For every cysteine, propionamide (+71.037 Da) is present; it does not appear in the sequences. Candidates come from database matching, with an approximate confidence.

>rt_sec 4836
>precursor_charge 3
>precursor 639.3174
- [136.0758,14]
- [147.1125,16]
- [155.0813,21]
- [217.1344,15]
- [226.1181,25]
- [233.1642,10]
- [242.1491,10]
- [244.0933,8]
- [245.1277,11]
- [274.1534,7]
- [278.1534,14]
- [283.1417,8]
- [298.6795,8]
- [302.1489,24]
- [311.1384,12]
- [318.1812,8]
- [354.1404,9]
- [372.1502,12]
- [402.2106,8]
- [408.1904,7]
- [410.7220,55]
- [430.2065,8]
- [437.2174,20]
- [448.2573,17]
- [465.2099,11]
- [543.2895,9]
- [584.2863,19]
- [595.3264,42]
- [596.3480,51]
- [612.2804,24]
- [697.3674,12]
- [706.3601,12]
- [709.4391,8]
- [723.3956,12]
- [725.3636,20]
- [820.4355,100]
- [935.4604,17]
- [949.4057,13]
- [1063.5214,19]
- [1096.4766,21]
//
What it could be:
* GPFYFIQGADPQFGLMK [99%]
Elemental formula: C92H130N20O23S
Calculated mass: 1914.9338 Da
Bond coverage: 12 of 16
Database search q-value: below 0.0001
Source protein: Serine/threonine-protein phosphatase CPPED1 (CPPED1, Q58DC0)
Location: 31-47
Protein's organism: Bos taurus
Observed mass: 1914.930 Da
Peak assignments:
m/z 136.08: imm Y
m/z 147.11: y1
m/z 155.08: b2
m/z 217.13: int(PF-CO)
m/z 226.12: int(PQ)
m/z 242.15: int(IQ)
m/z 244.09: int(GAD)
m/z 245.13: int(PF)
m/z 274.15: a3
m/z 278.15: y2
m/z 283.14: int(FY-CO)
m/z 302.15: b3
m/z 311.14: int(FY)
m/z 318.18: int(FGL)
m/z 372.15: int(QGAD)
m/z 402.21: y7-NH3(2+)
m/z 408.19: int(PFY)
m/z 410.72: y7(2+)
m/z 430.21: int(PQFG)
m/z 437.22: a4
m/z 448.26: y4
m/z 465.21: b4
m/z 543.29: int(PQFGL)
m/z 584.29: a5
m/z 595.33: y5
m/z 612.28: b5
m/z 697.37: a6
m/z 706.36: y6-NH3
m/z 725.36: b6
m/z 820.44: y7
m/z 935.46: y8
m/z 1063.52: y10

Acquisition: Sample source (organism): Bos taurus. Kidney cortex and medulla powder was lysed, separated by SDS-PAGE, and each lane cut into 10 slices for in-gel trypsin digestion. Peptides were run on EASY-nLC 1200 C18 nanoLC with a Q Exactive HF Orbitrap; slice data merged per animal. Recorded for this sample: strain: German Holstein; material: kidney cortex and medulla; medium: total mixed ration, 15% crude protein. Protease used: trypsin. Recorded on Q Exactive HF.